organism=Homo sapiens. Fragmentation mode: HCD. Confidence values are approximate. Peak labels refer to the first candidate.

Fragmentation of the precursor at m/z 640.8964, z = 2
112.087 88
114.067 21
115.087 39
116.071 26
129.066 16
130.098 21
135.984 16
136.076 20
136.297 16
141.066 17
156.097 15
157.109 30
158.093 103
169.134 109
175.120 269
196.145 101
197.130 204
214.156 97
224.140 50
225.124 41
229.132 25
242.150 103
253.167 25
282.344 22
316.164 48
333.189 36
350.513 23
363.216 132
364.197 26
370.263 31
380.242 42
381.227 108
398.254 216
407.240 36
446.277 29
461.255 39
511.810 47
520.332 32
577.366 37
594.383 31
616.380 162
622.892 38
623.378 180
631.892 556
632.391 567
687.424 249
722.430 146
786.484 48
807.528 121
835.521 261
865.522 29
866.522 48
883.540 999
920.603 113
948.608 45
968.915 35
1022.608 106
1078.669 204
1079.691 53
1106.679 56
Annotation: 883.540 = y9 | 632.391 = precursor-17^2 | 631.892 = precursor-18^2 | 175.120 = y1 | 835.521 = b8 | 687.424 = y7 | 398.254 = b3 | 197.130 = PV internal | 616.380 = y6 | 722.430 = b7 | 807.528 = a8 | 169.134 = PV-28 internal | 381.227 = b3-17 | 1022.608 = y10-17 | 242.150 = b2 | 158.093 = y1-17 | 214.156 = a2 | 112.087 = immonium R-17 | 1106.679 = b11 | 224.140 = b2-18 | 866.522 = y9-17 | 786.484 = y8 | 316.164 = y3-17 | 511.810 = y10-17^2 | 948.608 = b9 | 380.242 = b3-18 | 225.124 = b2-17 | 333.189 = y3 | 520.332 = y10^2 | 370.263 = a3 | 594.383 = b5 | 157.109 = y1-18 | 446.277 = y4 | 865.522 = y9-18 | 229.132 = y2-17 | 129.066 = AG internal
Leading candidate: QLRPVAGLLSAR
Reliability: firm, 99%
Modified residues: none
Elemental formula: C56H101N19O15
Calculated monoisotopic mass: 1279.7725 Da
Mass error: +4.5 ppm
Bonds covered: 9 of 11
Protein: Tyrosine 3-monooxygenase (TH, P07101)
Organism: Homo sapiens
Order not shown by the fragments: Q1-L2, S10-A11